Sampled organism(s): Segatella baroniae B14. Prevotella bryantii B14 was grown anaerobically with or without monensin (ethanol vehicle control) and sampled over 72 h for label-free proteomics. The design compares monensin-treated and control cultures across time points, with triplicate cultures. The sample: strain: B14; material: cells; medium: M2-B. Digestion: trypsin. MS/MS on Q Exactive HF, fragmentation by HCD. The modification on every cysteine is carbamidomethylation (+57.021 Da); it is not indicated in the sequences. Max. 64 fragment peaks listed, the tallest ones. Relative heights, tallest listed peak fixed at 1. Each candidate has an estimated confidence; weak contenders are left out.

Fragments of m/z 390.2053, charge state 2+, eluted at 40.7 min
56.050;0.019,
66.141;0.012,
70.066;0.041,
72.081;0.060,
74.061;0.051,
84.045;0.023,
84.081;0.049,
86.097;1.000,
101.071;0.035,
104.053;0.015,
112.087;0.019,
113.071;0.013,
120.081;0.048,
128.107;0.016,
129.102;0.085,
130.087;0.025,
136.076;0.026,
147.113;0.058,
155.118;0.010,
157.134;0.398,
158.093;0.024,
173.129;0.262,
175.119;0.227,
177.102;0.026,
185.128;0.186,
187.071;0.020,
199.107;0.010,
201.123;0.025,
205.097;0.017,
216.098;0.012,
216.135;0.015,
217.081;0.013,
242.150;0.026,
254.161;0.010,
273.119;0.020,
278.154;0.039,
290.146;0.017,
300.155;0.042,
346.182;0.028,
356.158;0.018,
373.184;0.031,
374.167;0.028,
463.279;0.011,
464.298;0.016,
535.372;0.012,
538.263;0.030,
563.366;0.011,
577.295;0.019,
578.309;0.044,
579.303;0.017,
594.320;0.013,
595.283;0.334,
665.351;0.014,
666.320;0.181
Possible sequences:
#1 LAGFTDR	98%
Modified residues: none; Chemical formula: C34H54N10O11; Calculated monoisotopic mass: 778.3974 Da; Precursor mass error: -1.7 ppm; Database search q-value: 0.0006; Order not fixed by the main ion series: F4-T5
Fragment ions: 74.061 [immonium T]; 86.097 [immonium L/I]; 112.087 [immonium R-NH3]; 120.081 [immonium F]; 157.134 [a(2)]; 158.093 [y(1)-NH3]; 175.119 [y(1)]; 177.102 [internal-GF-CO]; 185.128 [b(2)]; 205.097 [internal-GF]; 217.081 [internal-TD]; 242.150 [b(3)]; 273.119 [y(2)-NH3]; 290.146 [y(2)]; 373.184 [y(3)-H2O]; 374.167 [y(3)-NH3]; 538.263 [y(4)]; 595.283 [y(5)]; 666.320 [y(6)]